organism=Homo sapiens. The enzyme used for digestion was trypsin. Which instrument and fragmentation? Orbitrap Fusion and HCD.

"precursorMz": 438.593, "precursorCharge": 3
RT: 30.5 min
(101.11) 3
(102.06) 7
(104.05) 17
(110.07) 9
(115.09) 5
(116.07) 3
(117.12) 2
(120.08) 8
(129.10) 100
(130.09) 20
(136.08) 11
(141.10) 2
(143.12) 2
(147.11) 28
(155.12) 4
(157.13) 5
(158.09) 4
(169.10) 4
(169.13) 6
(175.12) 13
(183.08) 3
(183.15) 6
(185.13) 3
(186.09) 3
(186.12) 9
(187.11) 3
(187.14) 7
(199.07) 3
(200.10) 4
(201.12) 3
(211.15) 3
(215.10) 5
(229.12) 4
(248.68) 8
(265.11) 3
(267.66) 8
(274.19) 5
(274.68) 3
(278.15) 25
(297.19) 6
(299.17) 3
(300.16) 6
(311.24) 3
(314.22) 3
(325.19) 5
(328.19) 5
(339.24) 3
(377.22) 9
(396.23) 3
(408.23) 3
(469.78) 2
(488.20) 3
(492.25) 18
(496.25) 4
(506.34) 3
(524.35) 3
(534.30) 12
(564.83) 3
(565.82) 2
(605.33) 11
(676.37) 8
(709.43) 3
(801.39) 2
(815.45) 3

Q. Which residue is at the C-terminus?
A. It is lysine (K).

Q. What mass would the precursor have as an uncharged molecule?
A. 1312.757 Da; that is (m/z − 1.00728) times 3.

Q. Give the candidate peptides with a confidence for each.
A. GKKPLNALDVMK
Probability: 0.99

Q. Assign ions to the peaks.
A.
129.10	y(1)-18
147.11	y(1)
278.15	y(2)
130.09	y(1)-17
492.25	y(4)
104.05	M immonium
605.33	y(5)
186.12	b(2)
377.22	y(3)
676.37	y(6)
297.19	b(3)-17
300.16	int. ALD
328.19	int. LDV
169.10	b(2)-17
564.83	y(10)^2
299.17	int. LNA
101.11	K immonium
314.22	b(3)
709.43	b(7)
506.34	b(5)-18
339.24	int. KPL
396.23	int. PLNA

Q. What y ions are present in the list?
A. y1, y2, y3, y4, y5, y6 and y10.